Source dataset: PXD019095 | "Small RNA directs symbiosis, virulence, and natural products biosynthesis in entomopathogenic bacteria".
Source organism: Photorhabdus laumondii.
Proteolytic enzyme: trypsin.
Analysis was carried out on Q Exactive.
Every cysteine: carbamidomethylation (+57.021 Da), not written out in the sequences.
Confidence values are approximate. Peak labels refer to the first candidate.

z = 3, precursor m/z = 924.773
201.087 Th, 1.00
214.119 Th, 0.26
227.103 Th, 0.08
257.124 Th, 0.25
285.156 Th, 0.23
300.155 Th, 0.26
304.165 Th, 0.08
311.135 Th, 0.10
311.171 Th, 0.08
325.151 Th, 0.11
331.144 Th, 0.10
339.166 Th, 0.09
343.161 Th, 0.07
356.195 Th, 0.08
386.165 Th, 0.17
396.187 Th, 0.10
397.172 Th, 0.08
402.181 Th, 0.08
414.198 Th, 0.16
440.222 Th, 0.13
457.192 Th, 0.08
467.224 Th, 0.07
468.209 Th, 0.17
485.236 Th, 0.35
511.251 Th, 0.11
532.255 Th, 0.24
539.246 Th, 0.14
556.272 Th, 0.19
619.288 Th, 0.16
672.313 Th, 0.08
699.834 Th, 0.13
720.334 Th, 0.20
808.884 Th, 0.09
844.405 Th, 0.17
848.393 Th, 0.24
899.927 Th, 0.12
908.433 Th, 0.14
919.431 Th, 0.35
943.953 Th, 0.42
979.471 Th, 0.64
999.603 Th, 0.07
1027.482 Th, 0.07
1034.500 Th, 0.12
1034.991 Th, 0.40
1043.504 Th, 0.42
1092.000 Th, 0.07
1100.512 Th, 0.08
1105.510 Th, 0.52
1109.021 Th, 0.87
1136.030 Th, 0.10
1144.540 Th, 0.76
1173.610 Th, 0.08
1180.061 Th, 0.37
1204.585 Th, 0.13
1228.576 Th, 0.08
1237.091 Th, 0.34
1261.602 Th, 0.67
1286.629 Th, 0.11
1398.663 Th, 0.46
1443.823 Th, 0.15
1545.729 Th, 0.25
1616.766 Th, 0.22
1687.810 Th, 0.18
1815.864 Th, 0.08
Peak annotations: 304.165 [y2], 532.255 [y4], 619.288 [y5], 720.334 [y6], 848.393 [y7], 919.431 [y8], 1105.510 [y9], 1204.585 [y10], 1261.602 [y11], 1398.663 [y12], 699.834 [y12++], 1545.729 [y13], 1616.766 [y14], 808.884 [y14++], 1687.810 [y15], 844.405 [y15++], 1815.864 [y16], 908.433 [y16++], 943.953 [y17++], 979.471 [y18++], 1043.504 [y19++], 1109.021 [y20++], 1144.540 [y21++], 1180.061 [y22++], 1237.091 [y23++], 201.087 [b2], 300.155 [b3], 414.198 [b4], 485.236 [b5], 556.272 [b6], 899.927 [y16-NH3++], 1034.500 [y19-H2O++], 1034.991 [y19-NH3++], 1100.512 [y20-NH3++], 1136.030 [y21-NH3++], 1228.576 [y23-NH3++], 396.187 [b4-H2O], 397.172 [b4-NH3], 467.224 [b5-H2O], 468.209 [b5-NH3], 539.246 [b6-NH3], 214.119 [int VN], 257.124 [int NAA], 285.156 [int VNA], 325.151 [int EVN-H2O], 331.144 [int AMQ], 343.161 [int EVN], 356.195 [int VNAA], 402.181 [int AAMQ]
Best hit: AEVNAAMQAAQAAFHGVWAQTSPMER
Probability correct: 99%
PTMs: none | Elemental formula: C119H182N36O37S2 | Monoisotopic mass: 2771.2908 Da | Cleavages seen: 22 of 25 | Organism: Photorhabdus laumondii | Order taken from the database: A1-E2, P23-M24, E25-R26